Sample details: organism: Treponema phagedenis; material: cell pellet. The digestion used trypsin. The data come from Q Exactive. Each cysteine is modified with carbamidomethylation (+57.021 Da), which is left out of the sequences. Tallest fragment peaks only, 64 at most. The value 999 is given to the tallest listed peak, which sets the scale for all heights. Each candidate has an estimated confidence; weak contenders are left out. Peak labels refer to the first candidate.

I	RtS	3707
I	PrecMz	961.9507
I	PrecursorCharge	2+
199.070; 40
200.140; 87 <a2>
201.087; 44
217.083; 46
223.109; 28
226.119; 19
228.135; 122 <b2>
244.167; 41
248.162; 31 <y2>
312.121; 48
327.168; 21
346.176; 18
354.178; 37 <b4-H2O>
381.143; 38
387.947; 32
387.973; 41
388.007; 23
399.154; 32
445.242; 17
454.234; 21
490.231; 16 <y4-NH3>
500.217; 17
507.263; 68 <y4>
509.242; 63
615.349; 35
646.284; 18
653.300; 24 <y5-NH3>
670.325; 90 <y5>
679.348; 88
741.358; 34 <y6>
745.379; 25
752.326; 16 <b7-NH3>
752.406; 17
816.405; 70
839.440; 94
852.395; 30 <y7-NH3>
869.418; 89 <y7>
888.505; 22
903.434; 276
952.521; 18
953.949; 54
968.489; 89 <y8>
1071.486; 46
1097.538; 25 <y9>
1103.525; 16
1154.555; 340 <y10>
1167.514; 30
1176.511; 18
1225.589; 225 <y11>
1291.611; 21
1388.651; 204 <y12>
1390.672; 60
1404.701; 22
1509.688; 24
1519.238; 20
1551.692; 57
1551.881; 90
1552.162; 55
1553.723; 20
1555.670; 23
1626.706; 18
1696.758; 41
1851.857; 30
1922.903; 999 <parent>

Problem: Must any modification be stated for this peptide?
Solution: No modifications to list.

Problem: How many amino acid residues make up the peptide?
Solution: 17 residues in total.

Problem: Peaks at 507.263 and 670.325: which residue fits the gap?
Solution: The residue matching the gap of 163.062 is tyrosine (Y), residue mass 163.063.

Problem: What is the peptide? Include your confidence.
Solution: NLGSYYAGEVQAYMQTK 99%